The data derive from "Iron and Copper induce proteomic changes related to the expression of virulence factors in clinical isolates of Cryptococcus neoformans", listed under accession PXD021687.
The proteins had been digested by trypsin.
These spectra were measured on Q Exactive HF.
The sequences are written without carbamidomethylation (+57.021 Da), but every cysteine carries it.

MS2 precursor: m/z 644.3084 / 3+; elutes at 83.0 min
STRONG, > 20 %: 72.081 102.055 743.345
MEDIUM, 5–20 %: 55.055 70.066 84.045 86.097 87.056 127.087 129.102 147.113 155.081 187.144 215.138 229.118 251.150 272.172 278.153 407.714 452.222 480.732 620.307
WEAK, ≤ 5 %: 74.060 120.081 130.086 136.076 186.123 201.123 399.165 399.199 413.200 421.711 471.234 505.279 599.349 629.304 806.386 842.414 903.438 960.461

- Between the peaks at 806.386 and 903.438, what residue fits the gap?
  A residue mass of 97.053, that of proline (P), matches the observed gap of 97.052.

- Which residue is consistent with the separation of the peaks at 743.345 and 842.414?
  Here the gap is 99.069, a match for valine (V) with its residue mass of 99.068.

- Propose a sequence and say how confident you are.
  LHGYGTNVEGPWDQVMK [99%]

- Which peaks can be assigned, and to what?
  - 70.066: imm. P
- 72.081: imm. V
- 74.060: y1(2+)
- 84.045: imm. E-H2O
- 86.097: imm. L/I
- 87.056: imm. N
- 102.055: imm. E
- 127.087: int(GP-CO)
- 129.102: y1-H2O
- 130.086: y1-NH3
- 136.076: imm. Y
- 147.113: y1
- 155.081: int(GP)
- 201.123: int(VE-CO)
- 229.118: int(VE)
- 251.150: b2
- 278.153: y2
- 399.165: int(PWD)
- 413.200: b8-NH3(2+)
- 421.711: b8(2+)
- 452.222: y7(2+)
- 471.234: b4
- 480.732: y8(2+)
- 505.279: y4
- 620.307: y5
- 629.304: b6
- 743.345: b7
- 806.386: y6
- 842.414: b8
- 903.438: y7
- 960.461: y8

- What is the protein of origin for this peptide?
  Thiamine-binding protein domain-containing protein (CNAG_06669, J9VTN7), residues 43 to 59.